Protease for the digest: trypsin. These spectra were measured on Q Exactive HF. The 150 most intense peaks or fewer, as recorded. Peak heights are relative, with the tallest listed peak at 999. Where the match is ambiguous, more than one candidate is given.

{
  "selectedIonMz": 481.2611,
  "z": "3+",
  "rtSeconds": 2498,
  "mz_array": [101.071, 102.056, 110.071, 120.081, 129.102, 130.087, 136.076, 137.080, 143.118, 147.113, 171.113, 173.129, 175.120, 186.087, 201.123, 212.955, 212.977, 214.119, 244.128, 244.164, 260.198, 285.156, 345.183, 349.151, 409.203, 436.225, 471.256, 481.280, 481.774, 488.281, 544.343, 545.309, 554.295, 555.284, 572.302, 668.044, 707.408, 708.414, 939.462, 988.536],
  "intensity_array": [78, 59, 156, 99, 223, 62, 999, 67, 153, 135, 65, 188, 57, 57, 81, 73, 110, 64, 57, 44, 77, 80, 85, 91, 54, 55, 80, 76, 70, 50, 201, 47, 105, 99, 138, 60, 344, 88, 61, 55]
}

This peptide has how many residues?
The peptide has 12 residues.

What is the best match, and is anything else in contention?
KDVQTYYGQVLK (0.99)

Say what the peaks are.
imm. Q = 101.071; y1-H2O+ = 129.102; y1-NH3+ = 130.087; imm. Y = 136.076; imm. Y 13C = 137.080; y1+ = 147.113; internal GQ = 186.087; b2+ = 244.128; y4++ = 244.164; y2+ = 260.198; internal GQV = 285.156; internal YGQ = 349.151; b4+ = 471.256; y5+ = 544.343; b5-H2O+ = 554.295; b5+ = 572.302; y6+ = 707.408; y6+ 13C = 708.414

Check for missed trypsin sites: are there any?
1 skipped, after K1.

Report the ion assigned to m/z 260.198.
m/z 260.198 is assigned as y2+, that is, the last 2 residues (LK), charge 1+.

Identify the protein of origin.
Arsenite methyltransferase (AS3MT, A0A3Q1N140), residues 11 to 22.